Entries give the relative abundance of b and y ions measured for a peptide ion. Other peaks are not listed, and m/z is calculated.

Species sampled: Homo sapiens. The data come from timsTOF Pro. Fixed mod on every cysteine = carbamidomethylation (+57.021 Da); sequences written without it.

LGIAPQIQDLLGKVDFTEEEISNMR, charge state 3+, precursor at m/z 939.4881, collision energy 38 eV
1. 284.20|722 b3
2. 355.23|833 b4
3. 420.20|861 y3
4. 452.29|815 b5
5. 507.23|806 y4
6. 620.32|639 y5
7. 693.43|759 b7
8. 723.94|1000 b14++
9. 749.36|852 y6
10. 781.45|454 b15++
11. 821.49|435 b8
12. 854.99|213 b16++
13. 878.40|704 y7
14. 998.49|806 y17++
15. 1007.45|778 y8
16. 1049.60|778 b10
17. 1062.52|833 y18++
18. 1119.06|519 y19++
19. 1231.62|991 y21++
20. 1267.13|93 y22++
21. 1352.19|685 y24++

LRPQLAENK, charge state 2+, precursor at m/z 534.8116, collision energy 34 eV
1. 270.19|664 b2
2. 679.42|699 b6
3. 702.38|620 y6
4. 799.43|1000 y7
5. 922.51|832 b8

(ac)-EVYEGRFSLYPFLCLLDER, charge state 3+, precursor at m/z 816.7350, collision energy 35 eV
1. 532.27|250 y4
2. 533.27|390 y8++
3. 562.27|518 b9++
4. 645.36|1000 y5
5. 692.33|598 b11++
6. 763.39|445 y12++
7. 805.39|433 y6
8. 958.97|524 b15++
9. 1008.01|482 y16++
10. 1065.54|457 y8

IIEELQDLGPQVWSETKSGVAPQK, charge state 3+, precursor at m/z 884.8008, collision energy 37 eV
1. 227.18|290 b2
2. 443.26|682 y4
3. 659.34|748 y12++
4. 821.43|673 y15++
5. 984.01|804 b17++
6. 1011.54|729 b9
7. 1027.53|1000 b18++
8. 1105.57|720 b20++
9. 1213.61|944 y22++
10. 1270.16|766 y23++

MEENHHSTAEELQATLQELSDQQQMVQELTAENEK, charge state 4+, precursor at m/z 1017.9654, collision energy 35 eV
1. 390.20|1000 y3
2. 519.24|313 y4
3. 583.73|771 b10++
4. 590.28|504 y5
5. 691.33|580 y6
6. 704.79|618 b12++
7. 710.34|664 y12++
8. 804.34|481 b14++
9. 804.41|260 y7
10. 854.87|550 b15++
11. 911.41|786 b16++
12. 933.45|458 y8
13. 939.43|527 y16++
14. 1039.96|847 b18++
15. 1061.51|534 y9
16. 1160.58|443 y10
17. 1291.62|809 y11

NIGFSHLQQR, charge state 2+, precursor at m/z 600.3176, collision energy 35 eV
1. 303.18|1000 y2
2. 431.24|741 y3
3. 544.32|330 y4
4. 681.38|411 y5
5. 768.41|80 y6
6. 769.40|794 b7
7. 915.48|455 y7
8. 972.50|956 y8

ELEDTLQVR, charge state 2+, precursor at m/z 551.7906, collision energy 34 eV
1. 274.19|480 y2
2. 402.25|296 y3
3. 515.33|395 y4
4. 588.25|717 b5
5. 616.38|408 y5
6. 731.40|684 y6
7. 829.39|480 b7
8. 860.45|1000 y7

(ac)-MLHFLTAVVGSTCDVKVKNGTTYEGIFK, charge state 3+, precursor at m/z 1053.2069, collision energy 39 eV
1. 730.36|287 b13++
2. 856.44|326 b7
3. 857.44|248 y7
4. 929.97|411 y16++
5. 958.49|349 y8
6. 1052.52|768 y19++
7. 1100.57|713 b20++
8. 1151.09|706 b21++
9. 1151.59|1000 y21++
10. 1201.61|70 b22++
11. 1237.63|736 y23++
12. 1294.18|488 y24++

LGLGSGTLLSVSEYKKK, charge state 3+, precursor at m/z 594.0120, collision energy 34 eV
1. 341.22|345 b4
2. 695.41|341 y5
3. 720.41|750 y13++
4. 748.92|1000 y14++
5. 805.46|379 y15++
6. 817.46|474 b16++
7. 833.97|267 y16++
8. 1295.76|513 y11

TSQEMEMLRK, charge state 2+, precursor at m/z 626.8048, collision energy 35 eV
1. 416.30|606 y3
2. 446.19|87 b4
3. 547.34|725 y4
4. 676.38|1000 y5
5. 706.27|740 b6
6. 807.42|662 y6
7. 936.46|402 y7
8. 1064.52|496 y8
9. 1106.50|559 b9
10. 1151.55|441 y9

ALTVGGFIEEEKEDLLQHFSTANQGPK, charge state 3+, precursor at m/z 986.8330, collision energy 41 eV
1. 286.18|589 b3
2. 429.25|402 y4
3. 499.29|607 b6
4. 543.77|589 y10++
5. 646.36|679 b7
6. 759.44|375 b8
7. 778.40|375 y14++
8. 802.41|706 y8
9. 906.97|688 y16++
10. 936.98|723 b17++
11. 949.47|616 y9
12. 971.49|1000 y17++
13. 1005.51|741 b18++
14. 1079.05|509 b19++
15. 1086.53|482 y10
16. 1100.53|875 y19++
17. 1157.07|714 y20++
18. 1287.63|509 y23++
19. 1327.68|80 y12
20. 1337.16|482 y24++

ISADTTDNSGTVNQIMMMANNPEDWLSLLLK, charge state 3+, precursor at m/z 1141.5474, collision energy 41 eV
1. 260.20|173 y2
2. 373.28|598 y3
3. 387.19|346 b4
4. 486.36|452 y4
5. 488.24|402 b5
6. 573.40|687 y5
7. 607.34|1000 y10++
8. 664.37|598 y11++
9. 686.48|318 y6
10. 704.31|592 b7
11. 721.39|659 y12++
12. 756.91|497 y13++
13. 818.35|469 b8
14. 822.43|290 y14++
15. 872.56|341 y7
16. 887.95|419 y15++
17. 905.38|575 b9
18. 953.47|581 y16++
19. 962.41|296 b10
20. 987.59|329 y8
21. 1010.01|302 y17++
22. 1063.45|430 b11
23. 1074.04|257 y18++
24. 1116.63|251 y9
25. 1162.52|117 b12
26. 1213.68|324 y10
27. 1259.63|329 y22++
28. 1276.57|480 b13
29. 1303.14|525 y23++
30. 1327.73|134 y11
31. 1417.68|285 y25++
32. 1441.77|50 y12
33. 1512.81|190 y13
34. 1517.71|162 b15

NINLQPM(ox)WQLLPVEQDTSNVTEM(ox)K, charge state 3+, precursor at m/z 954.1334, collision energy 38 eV
1. 827.41|797 b7
2. 860.43|797 y15++
3. 1168.52|1000 y10
4. 1317.13|722 y22++